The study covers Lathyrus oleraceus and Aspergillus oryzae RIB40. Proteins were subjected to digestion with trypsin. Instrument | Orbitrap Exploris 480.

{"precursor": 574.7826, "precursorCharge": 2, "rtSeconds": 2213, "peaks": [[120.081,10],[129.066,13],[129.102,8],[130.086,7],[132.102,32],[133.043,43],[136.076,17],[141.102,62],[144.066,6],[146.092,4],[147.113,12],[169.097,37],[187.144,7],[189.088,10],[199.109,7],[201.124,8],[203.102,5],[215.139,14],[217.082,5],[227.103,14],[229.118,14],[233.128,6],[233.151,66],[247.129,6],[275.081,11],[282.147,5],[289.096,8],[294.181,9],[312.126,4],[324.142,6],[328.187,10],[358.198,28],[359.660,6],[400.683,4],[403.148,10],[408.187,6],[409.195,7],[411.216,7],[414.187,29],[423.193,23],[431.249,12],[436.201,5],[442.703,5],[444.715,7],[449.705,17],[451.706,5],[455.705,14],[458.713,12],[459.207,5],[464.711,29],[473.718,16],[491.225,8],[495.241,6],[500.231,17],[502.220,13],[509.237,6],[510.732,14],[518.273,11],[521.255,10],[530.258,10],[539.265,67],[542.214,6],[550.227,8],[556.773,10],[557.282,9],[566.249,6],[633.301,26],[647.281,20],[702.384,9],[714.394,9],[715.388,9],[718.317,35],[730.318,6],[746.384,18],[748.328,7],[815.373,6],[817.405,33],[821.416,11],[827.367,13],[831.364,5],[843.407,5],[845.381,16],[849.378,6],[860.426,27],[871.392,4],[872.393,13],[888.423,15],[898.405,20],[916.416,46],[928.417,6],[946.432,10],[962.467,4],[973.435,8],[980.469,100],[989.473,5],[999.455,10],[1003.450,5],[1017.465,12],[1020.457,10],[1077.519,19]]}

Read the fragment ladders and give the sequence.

The precursor's neutral mass is 1147.551 Da, given m/z 574.7826 and charge 2+.

y-ion series, C-terminus onward, starting at 19.018 (water plus a proton):
y1 132.102: +113.084 = L/I
y2 233.151: +101.049 = T
y4 431.249: +198.098 = a gap consistent with P + T
y6 702.384: +271.135 = a gap consistent with D + R
y7 817.405: +115.021 = D
y8 980.469: +163.064 = Y
y9 1077.519: +97.050 = P
Last y ion to whole peptide (MH+): 71.04 = A

b series, read from the N-terminus, beginning at a proton (1.007):
b2 169.097: +168.090 = a gap consistent with A + P
b(n) 718.317: +549.220 = a gap that this step does not resolve
b(n) 815.373: +97.056 = P
b(n) 916.416: +101.043 = T
b(n) 1017.465: +101.049 = T
Step from the final b ion to the whole peptide (MH+ - H2O): 113.08 = L/I

The steps fix APYD[gap 271.135]PTTL, where a mass stands for residues that they leave open. Leu and Ile weigh the same, so both are written L.

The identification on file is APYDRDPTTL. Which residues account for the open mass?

271.135: RD, 271.128 by calculation
Its calculated mass is 1147.551 Da, and the precursor gives 1147.551.

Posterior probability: 99%
What each peak is: [(132.102, "y1"), (136.076, "imm Y"), (141.102, "a2"), (169.097, "b2"), (199.109, "int(PT)"), (203.102, "int(TT)"), (215.139, "y2-H2O"), (233.151, "y2"), (359.660, "b6^2+"), (408.187, "b7^2+"), (431.249, "y4"), (449.705, "b8-H2O^2+"), (458.713, "b8^2+"), (500.231, "b9-H2O^2+"), (509.237, "b9^2+"), (530.258, "y9-H2O^2+"), (539.265, "y9^2+"), (550.227, "int(YDRD)"), (647.281, "int(PYDRD)"), (702.384, "y6"), (718.317, "b6"), (815.373, "b7"), (817.405, "y7"), (888.423, "a8"), (898.405, "b8-H2O"), (916.416, "b8"), (962.467, "y8-H2O"), (980.469, "y8"), (989.473, "a9"), (999.455, "b9-H2O"), (1017.465, "b9"), (1077.519, "y9")]